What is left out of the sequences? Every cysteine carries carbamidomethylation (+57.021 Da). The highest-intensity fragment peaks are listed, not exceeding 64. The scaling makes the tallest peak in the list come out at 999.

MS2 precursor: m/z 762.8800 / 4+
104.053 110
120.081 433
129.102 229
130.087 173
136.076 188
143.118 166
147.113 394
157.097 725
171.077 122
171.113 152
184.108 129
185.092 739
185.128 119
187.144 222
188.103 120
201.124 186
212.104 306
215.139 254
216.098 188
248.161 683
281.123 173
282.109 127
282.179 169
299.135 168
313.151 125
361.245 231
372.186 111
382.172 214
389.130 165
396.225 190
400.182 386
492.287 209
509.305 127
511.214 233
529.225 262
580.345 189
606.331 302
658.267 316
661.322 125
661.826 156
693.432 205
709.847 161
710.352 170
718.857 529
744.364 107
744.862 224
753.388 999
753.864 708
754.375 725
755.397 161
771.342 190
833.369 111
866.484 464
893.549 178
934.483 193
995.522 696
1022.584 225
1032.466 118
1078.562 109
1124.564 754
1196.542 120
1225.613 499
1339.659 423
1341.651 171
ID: [Acetyl]-CRYKDLRTAYRSPNTEEIFNMLTK
Assignment confidence: 99%
Not ruled out: none close
PTMs: acetylation on the N-terminus
Formula: C132H210N38O41S2
Calculated mass: 3047.4957 Da
Precursor mass error: -1.6 ppm
Cleavages seen: 11 of 23
Taxon: Homo sapiens
Measured neutral mass: 3047.491 Da
Explained peaks: {"immonium M": 104.053, "immonium F": 120.081, "y1-H2O+": 129.102, "y1-NH3+": 130.087, "immonium Y": 136.076, "y1+": 147.113, "int SP-CO": 157.097, "int PN-CO": 184.108, "int SP": 185.092, "int LT-CO": 187.144, "int NT-CO": 188.103, "int PN": 212.104, "int LT": 215.139, "int NT": 216.098, "y2+": 248.161, "int SPN-H2O": 281.123, "int SPN": 299.135, "int PNT": 313.151, "y3+": 361.245, "int SPNT": 400.182, "y4+": 492.287, "y5+": 606.331, "y11-H2O++": 661.322, "y11-H2O++ M+1": 661.826, "y12-H2O++": 709.847, "y12-NH3++": 710.352, "y12++": 718.857, "y13-NH3++": 753.864, "b11-H2O++": 754.375, "y7+": 866.484, "y8+": 995.522, "y9+": 1124.564, "y10+": 1225.613, "y11+": 1339.659}

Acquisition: The analysed material came from Homo sapiens. The sample: material: formalin-fixed paraffin-embedded tumor tissue; clinical group: diffuse large B-cell lymphoma; mixed: patient tumor and super-SILAC cell line standard; extract: tryptic peptides, strong anion exchange fractionation. The fragmentation method was HCD.